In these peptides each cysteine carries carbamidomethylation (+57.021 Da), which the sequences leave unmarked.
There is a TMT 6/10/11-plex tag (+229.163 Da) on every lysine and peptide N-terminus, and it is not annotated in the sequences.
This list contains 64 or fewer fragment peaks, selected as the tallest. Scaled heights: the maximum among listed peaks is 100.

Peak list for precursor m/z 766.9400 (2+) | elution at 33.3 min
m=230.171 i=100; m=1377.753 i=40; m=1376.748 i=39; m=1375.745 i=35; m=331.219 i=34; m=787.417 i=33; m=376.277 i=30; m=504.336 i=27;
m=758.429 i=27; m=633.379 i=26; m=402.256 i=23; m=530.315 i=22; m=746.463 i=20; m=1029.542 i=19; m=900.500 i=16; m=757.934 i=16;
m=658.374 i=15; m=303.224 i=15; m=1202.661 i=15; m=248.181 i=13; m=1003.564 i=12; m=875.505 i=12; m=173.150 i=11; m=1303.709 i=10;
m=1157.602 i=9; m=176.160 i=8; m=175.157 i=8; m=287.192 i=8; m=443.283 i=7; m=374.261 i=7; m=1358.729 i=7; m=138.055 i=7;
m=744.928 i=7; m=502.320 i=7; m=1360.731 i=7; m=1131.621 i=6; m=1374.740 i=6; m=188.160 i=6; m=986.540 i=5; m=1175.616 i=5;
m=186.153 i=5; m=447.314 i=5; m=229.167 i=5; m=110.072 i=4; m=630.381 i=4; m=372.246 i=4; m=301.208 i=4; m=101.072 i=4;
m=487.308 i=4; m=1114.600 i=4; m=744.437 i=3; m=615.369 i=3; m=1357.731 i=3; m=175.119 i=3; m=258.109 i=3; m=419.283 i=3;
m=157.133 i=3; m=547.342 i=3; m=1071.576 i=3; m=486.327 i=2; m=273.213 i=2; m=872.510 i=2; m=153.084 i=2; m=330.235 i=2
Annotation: 101.072 imm(Q); 230.171 intact tag; 258.109 int QE; 303.224 a1; 331.219 b1; 374.261 a2; 376.277 y1; 402.256 b2; 486.327 y2-18; 487.308 y2-17; 502.320 a3; 504.336 y2; 530.315 b3; 615.369 y3-18; 630.381 a4; 633.379 y3; 658.374 b4; 746.463 y4; 757.934 prec-18^2; 758.429 prec-17^2; 787.417 b5; 872.510 a6; 875.505 y5; 900.500 b6; 986.540 y6-17; 1003.564 y6; 1029.542 b7; 1114.600 y7-17; 1131.621 y7; 1157.602 b8; 1202.661 y8
Likeliest peptide: TAQQEIEQK (prob. 99%)
Mods: only the fixed ones
Bonds covered: 8 of 8
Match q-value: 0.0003
Protein match: Formin like 1 (FMNL1, A0A669BVR3)
Protein's organism: Oreochromis niloticus
Order taken from the database: none

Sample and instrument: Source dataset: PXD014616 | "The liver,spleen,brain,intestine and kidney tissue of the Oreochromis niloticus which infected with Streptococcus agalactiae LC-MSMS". Organism of origin: Oreochromis niloticus niloticus. The sample: fraction: 5. Proteins were cut into peptides with trypsin. Acquisition: HCD on Q Exactive.